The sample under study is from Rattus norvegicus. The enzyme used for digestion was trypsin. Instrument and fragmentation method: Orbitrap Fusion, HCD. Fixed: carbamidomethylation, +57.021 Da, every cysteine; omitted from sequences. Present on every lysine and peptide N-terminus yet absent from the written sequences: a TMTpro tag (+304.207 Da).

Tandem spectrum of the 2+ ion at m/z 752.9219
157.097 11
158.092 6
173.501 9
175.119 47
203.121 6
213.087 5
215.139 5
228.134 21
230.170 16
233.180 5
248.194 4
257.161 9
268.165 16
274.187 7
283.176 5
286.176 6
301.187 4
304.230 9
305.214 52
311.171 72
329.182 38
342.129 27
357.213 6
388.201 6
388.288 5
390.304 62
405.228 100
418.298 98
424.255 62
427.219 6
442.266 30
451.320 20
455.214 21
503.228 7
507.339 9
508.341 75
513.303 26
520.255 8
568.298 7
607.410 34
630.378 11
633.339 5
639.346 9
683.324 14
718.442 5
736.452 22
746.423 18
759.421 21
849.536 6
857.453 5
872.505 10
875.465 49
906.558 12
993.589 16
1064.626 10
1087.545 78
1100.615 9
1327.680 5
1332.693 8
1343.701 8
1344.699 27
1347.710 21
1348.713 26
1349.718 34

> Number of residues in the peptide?
It has 10 residues.

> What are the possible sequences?
IPDEIIDMVR
Match confidence: confident

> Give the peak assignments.
158.092 y1-NH3
175.119 y1
257.161 y2-NH3
274.187 y2
305.214 whole tag
342.129 int(PDE)
388.201 y3-NH3
390.304 a1
405.228 y3
418.298 b1
455.214 int(PDEI)
503.228 y4-NH3
520.255 y4
568.298 int(PDEII)
630.378 b3
633.339 y5
683.324 int(PDEIID)
746.423 y6
759.421 b4
857.453 y7-H2O
872.505 b5
875.465 y7
1087.545 y9
1100.615 b7

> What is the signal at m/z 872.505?
You are looking at b5 at m/z 872.505, which corresponds to the first 5 residues (IPDEI), charge 1+.

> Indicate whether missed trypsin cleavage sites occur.
No.